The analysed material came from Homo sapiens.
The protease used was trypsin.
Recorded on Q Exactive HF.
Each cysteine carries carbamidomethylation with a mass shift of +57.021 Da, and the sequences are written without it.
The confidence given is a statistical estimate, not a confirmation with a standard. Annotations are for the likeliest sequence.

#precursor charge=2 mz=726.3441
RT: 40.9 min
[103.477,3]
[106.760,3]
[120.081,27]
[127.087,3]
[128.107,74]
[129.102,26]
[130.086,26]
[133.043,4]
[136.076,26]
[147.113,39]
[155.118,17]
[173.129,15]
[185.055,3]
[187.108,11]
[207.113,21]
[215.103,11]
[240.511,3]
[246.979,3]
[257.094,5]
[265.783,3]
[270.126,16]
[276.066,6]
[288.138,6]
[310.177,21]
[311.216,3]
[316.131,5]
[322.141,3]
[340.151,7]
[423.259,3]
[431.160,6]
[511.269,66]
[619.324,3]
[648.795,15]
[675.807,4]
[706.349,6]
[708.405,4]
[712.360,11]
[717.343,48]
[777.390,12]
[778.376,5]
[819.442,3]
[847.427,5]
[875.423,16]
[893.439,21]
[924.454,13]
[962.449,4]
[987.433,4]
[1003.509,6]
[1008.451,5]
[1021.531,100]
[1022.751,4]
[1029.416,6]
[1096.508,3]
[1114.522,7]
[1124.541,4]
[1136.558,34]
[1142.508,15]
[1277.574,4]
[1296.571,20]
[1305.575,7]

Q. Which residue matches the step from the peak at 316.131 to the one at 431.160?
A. Peak-to-peak difference 115.029; matches aspartate (D), residue mass 115.027.

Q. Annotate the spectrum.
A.
* 147.113 = y1
* 310.177 = y2
* 423.259 = y3
* 708.405 = y5
* 1021.531 = y8
* 511.269 = y8²⁺
* 1136.558 = y9
* 1296.571 = y10
* 648.795 = y10²⁺
* 316.131 = b2
* 431.160 = b3
* 1029.416 = b8
* 1142.508 = b9
* 1305.575 = b10
* 129.102 = y1-H2O
* 130.086 = y1-NH3
* 819.442 = y6-H2O
* 1003.509 = y8-H2O
* 128.107 = a1
* 288.138 = a2
* 1114.522 = a9
* 1277.574 = a10
* 717.343 = p-H2O²⁺
* 276.066 = int. CD
* 712.360 = int. PSEREL
* 133.043 = immonium C(cam)
* 136.076 = immonium Y

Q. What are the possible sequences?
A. (+42.01)-LCDPSERELYK
Confidence: 90%
Competing matches: nothing close